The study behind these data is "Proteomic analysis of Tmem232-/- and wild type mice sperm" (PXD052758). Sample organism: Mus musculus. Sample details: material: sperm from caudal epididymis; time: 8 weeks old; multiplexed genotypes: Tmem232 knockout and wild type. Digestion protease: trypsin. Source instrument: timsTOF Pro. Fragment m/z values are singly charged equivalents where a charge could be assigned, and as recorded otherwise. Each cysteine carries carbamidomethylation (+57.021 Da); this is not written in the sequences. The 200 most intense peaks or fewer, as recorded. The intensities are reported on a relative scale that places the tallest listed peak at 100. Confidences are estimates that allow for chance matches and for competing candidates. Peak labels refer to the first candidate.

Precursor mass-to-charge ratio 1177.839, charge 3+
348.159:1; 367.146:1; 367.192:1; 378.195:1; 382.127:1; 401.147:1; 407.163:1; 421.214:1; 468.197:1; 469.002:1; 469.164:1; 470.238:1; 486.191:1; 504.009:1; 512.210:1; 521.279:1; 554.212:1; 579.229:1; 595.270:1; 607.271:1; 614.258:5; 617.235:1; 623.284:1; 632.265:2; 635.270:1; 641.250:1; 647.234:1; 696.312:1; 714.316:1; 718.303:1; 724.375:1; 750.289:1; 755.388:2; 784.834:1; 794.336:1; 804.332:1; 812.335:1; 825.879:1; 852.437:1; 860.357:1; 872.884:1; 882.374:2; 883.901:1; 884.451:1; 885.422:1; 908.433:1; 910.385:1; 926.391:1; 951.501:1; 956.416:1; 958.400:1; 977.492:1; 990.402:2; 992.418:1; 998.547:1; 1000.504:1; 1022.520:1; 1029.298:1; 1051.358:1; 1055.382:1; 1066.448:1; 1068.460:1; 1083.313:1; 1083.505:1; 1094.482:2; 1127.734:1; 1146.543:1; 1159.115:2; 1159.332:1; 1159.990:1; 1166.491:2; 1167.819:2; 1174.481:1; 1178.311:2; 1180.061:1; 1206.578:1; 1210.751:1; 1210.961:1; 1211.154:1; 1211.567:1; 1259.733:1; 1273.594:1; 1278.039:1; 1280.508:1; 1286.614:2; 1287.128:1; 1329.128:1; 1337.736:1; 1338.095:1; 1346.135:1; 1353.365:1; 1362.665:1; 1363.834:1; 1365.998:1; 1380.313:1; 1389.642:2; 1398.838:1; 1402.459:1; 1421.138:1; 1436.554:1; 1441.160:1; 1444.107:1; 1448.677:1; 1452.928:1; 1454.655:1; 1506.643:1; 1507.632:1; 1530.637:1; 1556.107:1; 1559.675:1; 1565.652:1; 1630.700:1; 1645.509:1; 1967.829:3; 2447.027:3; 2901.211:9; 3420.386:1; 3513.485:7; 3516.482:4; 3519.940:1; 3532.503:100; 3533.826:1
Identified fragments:
ion	m/z
y5	521.279
y7	755.388
y7++	378.195
y13	1389.642
y17++	882.374
y19	1967.829
y21++	1094.482
y33	3420.386
b5-H2O	382.127
b6-H2O	469.164
Top hit: (-17.03)-QGSGSSQPM(+15.99)EVQEGYGFGSDDPYSSAEPHVSGMK (confidence 0.60)
Neutral mass: 3530.495 Da